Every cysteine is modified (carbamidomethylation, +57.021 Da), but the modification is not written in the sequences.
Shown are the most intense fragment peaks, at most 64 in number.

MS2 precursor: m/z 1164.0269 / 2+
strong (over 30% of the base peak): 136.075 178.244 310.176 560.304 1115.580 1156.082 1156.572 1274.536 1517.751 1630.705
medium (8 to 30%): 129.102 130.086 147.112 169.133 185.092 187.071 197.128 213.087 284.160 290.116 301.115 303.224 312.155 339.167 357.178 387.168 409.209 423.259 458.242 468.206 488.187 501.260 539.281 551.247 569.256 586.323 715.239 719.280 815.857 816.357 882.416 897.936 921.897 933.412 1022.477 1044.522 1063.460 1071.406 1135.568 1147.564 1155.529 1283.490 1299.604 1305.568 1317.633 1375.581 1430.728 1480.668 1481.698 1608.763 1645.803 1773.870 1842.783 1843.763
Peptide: GENMTWKDTELSEGYYIYK
Est. probability: 0.99
Theoretical neutral mass: 2326.0464 Da; Mass error: -3.1 ppm; Share of listed intensity explained: 23%; Bond coverage: 12 of 18; Measured neutral mass: 2326.039 Da; Residues whose order the peaks leave open: G1-E2, M4-T5, D8-T9, S12-Y15
Ion assignments:
  129.102 y1-H2O
  130.086 y1-NH3
  136.075 immonium Y
  147.112 y1
  187.071 b2
  301.115 b3
  310.176 y2
  423.259 y3
  586.323 y4
  719.280 b6
  897.936 y14++
  1022.477 y8
  1063.460 b9
  1135.568 y9
  1155.529 parent-NH3++
  1305.568 b11
  1375.581 b12-NH3
  1480.668 y12
  1608.763 y13

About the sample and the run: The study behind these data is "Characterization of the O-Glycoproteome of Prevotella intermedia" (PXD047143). Sample species: Prevotella intermedia ATCC 25611 = DSM 20706. Sample details: strain: ATCC 25611. Digested with trypsin. The mass spectrometer was Orbitrap Fusion Lumos.